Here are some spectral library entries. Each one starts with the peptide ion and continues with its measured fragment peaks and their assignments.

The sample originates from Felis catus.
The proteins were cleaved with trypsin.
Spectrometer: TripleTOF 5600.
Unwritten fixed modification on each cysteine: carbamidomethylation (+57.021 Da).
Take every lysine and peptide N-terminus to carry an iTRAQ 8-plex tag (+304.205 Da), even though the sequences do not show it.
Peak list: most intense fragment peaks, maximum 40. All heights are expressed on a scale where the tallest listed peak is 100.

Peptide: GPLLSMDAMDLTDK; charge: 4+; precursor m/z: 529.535
104.053	12 [immonium M]
143.080	15
143.099	5
143.110	5
145.098	5
147.110	5
149.116	5
159.076	7 [internal DA-CO]
187.072	6 [internal DA]
191.083	11 [internal SM-CO]
201.124	8 [internal LS]
201.183	22
203.184	9
205.191	10
219.080	12 [internal SM]
219.193	15
221.194	7
223.201	7
247.076	20 [internal MD]
305.209	11 [tag ion]
318.113	13 [internal MDA]
334.109	21
361.232	7
362.230	100 [b1]
363.239	5
451.318	34 [y1]
459.285	5 [b2]
544.375	43 [a3]
566.345	22 [y2]
572.368	69 [b3]
573.383	5
657.466	7
667.371	7
667.396	14 [y3]
685.446	14 [b4]
685.471	9
754.462	10 [b5-H2O]
754.492	6
772.479	8 [b5]
1018.571	5 [b7]
Confidence: 99%

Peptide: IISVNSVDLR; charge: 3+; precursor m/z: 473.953
136.075	11
141.098	23
143.101	15
145.107	14
147.108	12
156.110	7
158.092	16 [y1-NH3]
159.099	8
159.112	18
166.104	8
175.119	41 [y1]
201.125	12
201.183	19
202.083	9
219.195	9
261.107	9
271.176	9 [y2-NH3]
271.186	9
283.144	7
288.204	100 [y2]
305.206	17
305.209	10 [tag ion]
305.221	9
362.225	12
374.237	12
390.303	19 [a1]
392.252	9
403.224	9 [y3]
403.237	12
418.293	84 [b1]
434.266	9
487.318	10
531.374	12 [b2]
589.332	14 [y5]
600.382	8
600.401	17 [b3-H2O]
618.408	12 [b3]
686.352	11 [y6-NH3]
703.366	18 [y6]
703.385	12
Confidence: 99%

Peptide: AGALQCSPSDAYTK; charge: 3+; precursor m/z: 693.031
133.042	7 [immonium C(cam)]
136.075	12 [immonium Y]
145.103	6
157.096	7 [internal SP-CO]
185.092	6 [internal SP]
198.087	7
201.184	14
203.184	8
205.190	8
219.193	14
221.195	8
223.201	7
272.174	11
282.108	14 [internal PSD-H2O]
300.117	32 [internal PSD]
305.211	10 [tag ion]
371.154	11 [internal PSDA]
376.248	24 [b1]
433.265	35 [b2]
451.314	28 [y1]
476.308	21 [a3]
504.304	100 [b3]
552.366	39 [y2]
589.382	6
589.400	6
617.390	68 [b4]
715.423	22 [y3]
717.453	6 [a5]
745.446	41 [b5]
786.471	11 [y4]
814.461	8
814.474	8
901.476	8
901.499	7 [y5]
905.460	6
905.489	7 [b6]
974.485	7
974.520	6 [b7-H2O]
992.498	13 [b7]
1085.588	16 [y7]
Confidence: 99%

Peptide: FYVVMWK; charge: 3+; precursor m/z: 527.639
130.065	6
132.080	7
136.076	21 [immonium Y]
139.088	7
141.096	7
143.103	10
145.104	15
149.116	6
159.092	37 [immonium W]
170.061	6
201.184	27
203.183	12
205.190	13
219.194	19
221.196	8
223.199	6
305.209	20 [tag ion]
362.231	7
418.298	17
424.288	17 [a1]
433.285	6
451.296	8
451.318	47 [y1]
452.278	82 [b1]
453.288	5
461.300	17
517.365	6
574.381	6
575.386	7
587.344	36 [a2]
615.342	100 [b2]
637.389	23 [y2]
637.420	6
686.408	8 [a3]
686.429	6
688.476	6
714.404	61 [b3]
715.436	6
813.484	10 [b4]
813.504	6
Confidence: 99%

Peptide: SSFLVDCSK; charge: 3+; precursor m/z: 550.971
139.088	29
143.113	28
145.109	47
147.112	26
149.115	24
153.106	29
158.084	24
159.107	26
160.087	30
162.097	24
163.094	24
175.120	37
201.181	87
201.190	43
203.186	61
205.191	52
219.194	80
221.193	43
223.198	35
304.221	24
305.216	49
323.213	25
323.229	27
374.237	30
406.254	39
451.310	100
451.328	78
461.270	35
479.274	50 [b2]
521.269	26
538.336	41
538.352	39 [y2]
580.349	63
598.360	26
608.351	31
626.342	74 [b3]
681.315	28
739.427	54 [b4]
810.341	39
810.366	29
Confidence: 99%

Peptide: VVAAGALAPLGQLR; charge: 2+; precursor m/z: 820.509
136.076	14
141.094	14
143.106	19
159.096	14
175.117	20 [y1]
201.184	28
219.196	22
223.199	14
305.206	16
361.194	33
376.242	16
376.286	22 [a1]
404.275	64 [b1]
404.293	22
451.316	33
503.335	18
503.354	26 [b2]
548.369	15
574.378	22 [b3]
645.430	16 [b4]
655.289	16
683.423	14 [y6]
707.350	14
754.471	15 [y7]
995.613	33 [y10]
1066.614	16
1066.650	33 [y11]
1107.566	14
1137.657	20
1137.688	28 [y12]
1236.717	22
1236.764	45 [y13]
1237.747	21
1335.693	18
1335.771	33
1335.805	33 [b12-NH3]
1335.829	15
1336.851	16
1640.000	100
1640.926	16
Confidence: 99%